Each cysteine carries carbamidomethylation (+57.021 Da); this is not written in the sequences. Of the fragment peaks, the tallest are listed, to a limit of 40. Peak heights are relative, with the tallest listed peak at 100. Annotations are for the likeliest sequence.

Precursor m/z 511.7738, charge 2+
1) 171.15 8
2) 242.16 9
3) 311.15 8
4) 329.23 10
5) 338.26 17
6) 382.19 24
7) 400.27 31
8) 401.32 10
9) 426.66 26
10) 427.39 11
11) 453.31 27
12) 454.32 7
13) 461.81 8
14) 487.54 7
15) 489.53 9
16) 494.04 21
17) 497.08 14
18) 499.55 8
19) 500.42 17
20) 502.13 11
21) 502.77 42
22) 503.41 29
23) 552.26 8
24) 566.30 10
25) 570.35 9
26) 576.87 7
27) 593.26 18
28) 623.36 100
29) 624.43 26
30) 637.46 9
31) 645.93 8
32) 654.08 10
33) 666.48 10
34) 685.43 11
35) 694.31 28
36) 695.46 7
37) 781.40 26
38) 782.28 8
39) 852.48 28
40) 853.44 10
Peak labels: y2 +YR = 338.26; y3 +D = 453.31; y4 +L = 566.30; y5 +G = 623.36; y6 +A = 694.31; y7 +S = 781.40; y8 +A = 852.48; b2 +GL = 171.15; b3 +A = 242.16; b4 +S = 329.23; b5 +A = 400.27; b7 +GL = 570.35; b8 +D = 685.43; b4-H2O = 311.15; b5-H2O or y7-H2O(2+) = 382.19; prec-H2O(2+) = 502.77; b5+i = 401.32; y3+i = 454.32; y5+i = 624.43; y6+i = 695.46; y7+i = 782.28; y8+i = 853.44
Candidates, best first:
1. GLASAGLDYR (99%)
Mods: none | Precursor mass error: +13.5 ppm | Cleavages seen: 7 of 9

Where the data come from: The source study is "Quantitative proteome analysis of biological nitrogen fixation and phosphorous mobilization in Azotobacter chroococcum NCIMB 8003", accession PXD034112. Experimental condition: organism: Azotobacter chroococcum; strain: NCIMB 8003; material: cells. Proteolysis: trypsin. Which instrument and fragmentation? Orbitrap Fusion and CID. Low-resolution MS/MS; allow 0.5 m/z on fragment masses.